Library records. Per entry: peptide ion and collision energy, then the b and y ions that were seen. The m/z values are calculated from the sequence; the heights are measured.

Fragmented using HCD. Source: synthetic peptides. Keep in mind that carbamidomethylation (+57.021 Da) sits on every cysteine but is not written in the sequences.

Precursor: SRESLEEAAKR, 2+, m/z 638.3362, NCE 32
x: 175.1190; intensity: 1000; assignment: y1
x: 244.1404; intensity: 96; assignment: b2
x: 445.2881; intensity: 229; assignment: y4
x: 574.3307; intensity: 149; assignment: y5
x: 703.3734; intensity: 93; assignment: y6
x: 831.3843; intensity: 233; assignment: b7
x: 902.4214; intensity: 83; assignment: b8
x: 903.4894; intensity: 191; assignment: y8
x: 973.4585; intensity: 217; assignment: b9
x: 1032.5320; intensity: 216; assignment: y9
x: 1101.5535; intensity: 547; assignment: b10

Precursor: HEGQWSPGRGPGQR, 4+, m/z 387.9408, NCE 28
x: 175.1190; intensity: 49; assignment: y1
x: 267.1088; intensity: 64; assignment: b2
x: 275.4877; intensity: 88; assignment: y8+++
x: 319.6377; intensity: 11; assignment: b5++
x: 324.1302; intensity: 17; assignment: b3
x: 360.1990; intensity: 4; assignment: y3
x: 363.1537; intensity: 4; assignment: b6++
x: 364.2015; intensity: 72; assignment: y7++
x: 412.7279; intensity: 1000; assignment: y8++
x: 452.1888; intensity: 143; assignment: b4
x: 456.2439; intensity: 158; assignment: y9++
x: 457.2518; intensity: 34; assignment: y4
x: 514.2732; intensity: 33; assignment: y5
x: 549.2836; intensity: 32; assignment: y10++
x: 638.2681; intensity: 51; assignment: b5

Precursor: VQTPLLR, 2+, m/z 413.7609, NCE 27
x: 175.1190; intensity: 74; assignment: y1
x: 228.1343; intensity: 358; assignment: b2
x: 249.6736; intensity: 126; assignment: y4++
x: 288.2030; intensity: 36; assignment: y2
x: 300.1974; intensity: 21; assignment: y5++
x: 329.1819; intensity: 69; assignment: b3
x: 364.2267; intensity: 8; assignment: y6++
x: 401.2871; intensity: 38; assignment: y3
x: 498.3398; intensity: 583; assignment: y4
x: 599.3875; intensity: 1000; assignment: y5
x: 727.4461; intensity: 137; assignment: y6

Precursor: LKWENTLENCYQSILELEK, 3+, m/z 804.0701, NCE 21
x: 147.1128; intensity: 117; assignment: y1
x: 242.1863; intensity: 140; assignment: b2
x: 276.1554; intensity: 131; assignment: y2
x: 389.2395; intensity: 211; assignment: y3
x: 428.2656; intensity: 19; assignment: b3
x: 443.2451; intensity: 29; assignment: b7++
x: 480.2740; intensity: 103; assignment: y8++
x: 507.7664; intensity: 55; assignment: b8++
x: 518.2820; intensity: 272; assignment: y4
x: 557.3082; intensity: 98; assignment: b4
x: 561.8057; intensity: 139; assignment: y9++
x: 564.7878; intensity: 66; assignment: b9++
x: 631.3661; intensity: 427; assignment: y5
x: 641.8210; intensity: 133; assignment: y10++
x: 644.8032; intensity: 304; assignment: b10++
x: 671.3511; intensity: 68; assignment: b5
x: 698.8425; intensity: 263; assignment: y11++
x: 726.3348; intensity: 193; assignment: b11++
x: 744.4502; intensity: 261; assignment: y6
x: 763.3638; intensity: 160; assignment: y12++
x: 772.3988; intensity: 134; assignment: b6
x: 790.3641; intensity: 368; assignment: b12++
x: 819.9058; intensity: 86; assignment: y13++
x: 831.4822; intensity: 1000; assignment: y7
x: 833.8801; intensity: 134; assignment: b13++
x: 870.4296; intensity: 52; assignment: y14++
x: 885.4828; intensity: 181; assignment: b7
x: 890.4222; intensity: 100; assignment: b14++
x: 927.4511; intensity: 50; assignment: y15++
x: 946.9642; intensity: 77; assignment: b15++
x: 959.5408; intensity: 709; assignment: y8
x: 1011.4855; intensity: 94; assignment: b16++
x: 1014.5255; intensity: 175; assignment: b8
x: 1068.0275; intensity: 41; assignment: b17++
x: 1085.0121; intensity: 111; assignment: y17++
x: 1122.6041; intensity: 343; assignment: y9
x: 1128.5684; intensity: 124; assignment: b9
x: 1132.5488; intensity: 49; assignment: b18++
x: 1282.6348; intensity: 83; assignment: y10
x: 1288.5990; intensity: 114; assignment: b10
x: 1396.6777; intensity: 92; assignment: y11
x: 1451.6624; intensity: 80; assignment: b11

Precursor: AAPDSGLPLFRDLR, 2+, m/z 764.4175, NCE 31
x: 143.0815; intensity: 8; assignment: b2
x: 175.1190; intensity: 84; assignment: y1
x: 240.1343; intensity: 5; assignment: b3
x: 288.2030; intensity: 1000; assignment: y2
x: 403.2299; intensity: 15; assignment: y3
x: 458.7718; intensity: 30; assignment: y7++
x: 499.2147; intensity: 11; assignment: b6
x: 515.3138; intensity: 8; assignment: y8++
x: 543.8246; intensity: 15; assignment: y9++
x: 559.3311; intensity: 3; assignment: y4
x: 587.3406; intensity: 447; assignment: y10++
x: 612.2988; intensity: 27; assignment: b7
x: 644.8541; intensity: 8; assignment: y11++
x: 693.3804; intensity: 183; assignment: y12++
x: 706.3995; intensity: 5; assignment: y5
x: 728.8990; intensity: 27; assignment: y13++
x: 819.4835; intensity: 3; assignment: y6
x: 916.5363; intensity: 40; assignment: y7
x: 1086.6418; intensity: 5; assignment: y9
x: 1125.6051; intensity: 7; assignment: b11
x: 1173.6738; intensity: 3; assignment: y10
x: 1240.6321; intensity: 475; assignment: b12
x: 1288.7008; intensity: 5; assignment: y11
x: 1353.7162; intensity: 24; assignment: b13
x: 1385.7535; intensity: 4; assignment: y12

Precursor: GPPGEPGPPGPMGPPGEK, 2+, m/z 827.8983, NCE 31
x: 147.1128; intensity: 31; assignment: y1
x: 155.0815; intensity: 314; assignment: b2
x: 252.1343; intensity: 96; assignment: b3
x: 276.1554; intensity: 10; assignment: y2
x: 309.1557; intensity: 93; assignment: b4
x: 333.1768; intensity: 14; assignment: y3
x: 430.2296; intensity: 60; assignment: y4
x: 438.1983; intensity: 445; assignment: b5
x: 483.7393; intensity: 16; assignment: y10++
x: 527.2824; intensity: 149; assignment: y5
x: 532.2657; intensity: 220; assignment: y11++
x: 535.2511; intensity: 25; assignment: b6
x: 560.7764; intensity: 28; assignment: y12++
x: 584.3038; intensity: 106; assignment: y6
x: 592.2725; intensity: 58; assignment: b7
x: 609.3028; intensity: 194; assignment: y13++
x: 673.8241; intensity: 6; assignment: y14++
x: 689.3253; intensity: 20; assignment: b8
x: 715.3444; intensity: 11; assignment: y7
x: 750.8612; intensity: 44; assignment: y16++
x: 786.3781; intensity: 13; assignment: b9
x: 799.3876; intensity: 131; assignment: y17++
x: 812.3971; intensity: 91; assignment: y8
x: 843.3995; intensity: 21; assignment: b10
x: 869.4186; intensity: 64; assignment: y9
x: 966.4713; intensity: 144; assignment: y10
x: 1063.5240; intensity: 344; assignment: y11
x: 1071.4928; intensity: 77; assignment: b12
x: 1120.5455; intensity: 117; assignment: y12
x: 1128.5143; intensity: 56; assignment: b13
x: 1217.5983; intensity: 1000; assignment: y13
x: 1225.5670; intensity: 11; assignment: b14
x: 1346.6409; intensity: 19; assignment: y14
x: 1379.6412; intensity: 5; assignment: b16
x: 1403.6624; intensity: 66; assignment: y15
x: 1500.7151; intensity: 261; assignment: y16
x: 1508.6838; intensity: 13; assignment: b17

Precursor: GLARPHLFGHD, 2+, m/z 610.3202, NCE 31
x: 134.0448; intensity: 33; assignment: y1
x: 171.1128; intensity: 88; assignment: b2
x: 242.1499; intensity: 38; assignment: b3
x: 271.1037; intensity: 731; assignment: y2
x: 316.6850; intensity: 83; assignment: b6++
x: 328.1252; intensity: 595; assignment: y3
x: 373.2270; intensity: 149; assignment: b7++
x: 398.2510; intensity: 385; assignment: b4
x: 411.6983; intensity: 21; assignment: y7++
x: 446.7612; intensity: 55; assignment: b8++
x: 475.1936; intensity: 387; assignment: y4
x: 475.2720; intensity: 167; assignment: b9++
x: 489.7488; intensity: 32; assignment: y8++
x: 495.3038; intensity: 30; assignment: b5
x: 525.2674; intensity: 54; assignment: y9++
x: 543.8014; intensity: 500; assignment: b10++
x: 588.2776; intensity: 174; assignment: y5
x: 632.3627; intensity: 388; assignment: b6
x: 725.3365; intensity: 35; assignment: y6
x: 745.4468; intensity: 569; assignment: b7
x: 822.3893; intensity: 266; assignment: y7
x: 892.5152; intensity: 782; assignment: b8
x: 949.5366; intensity: 1000; assignment: b9
x: 978.4904; intensity: 33; assignment: y8
x: 1049.5276; intensity: 72; assignment: y9

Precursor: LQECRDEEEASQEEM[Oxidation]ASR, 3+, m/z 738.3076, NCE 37
x: 175.1190; intensity: 478; assignment: y1
x: 242.1499; intensity: 744; assignment: b2
x: 262.1510; intensity: 301; assignment: y2
x: 333.1881; intensity: 457; assignment: y3
x: 401.6793; intensity: 96; assignment: b6++
x: 466.2005; intensity: 147; assignment: b7++
x: 480.2235; intensity: 297; assignment: y4
x: 595.2432; intensity: 133; assignment: b9++
x: 609.2661; intensity: 567; assignment: y5
x: 687.3243; intensity: 101; assignment: b5
x: 738.3070; intensity: 1000; assignment: b12++
x: 738.3087; intensity: 1000; assignment: y6
x: 802.3512; intensity: 639; assignment: b6
x: 866.3672; intensity: 438; assignment: y7
x: 931.3938; intensity: 199; assignment: b7
x: 953.3993; intensity: 457; assignment: y8
x: 986.3864; intensity: 159; assignment: y16++
x: 1024.4364; intensity: 178; assignment: y9
x: 1060.4364; intensity: 525; assignment: b8
x: 1189.4790; intensity: 474; assignment: b9
x: 1260.5161; intensity: 140; assignment: b10
x: 1347.5481; intensity: 111; assignment: b11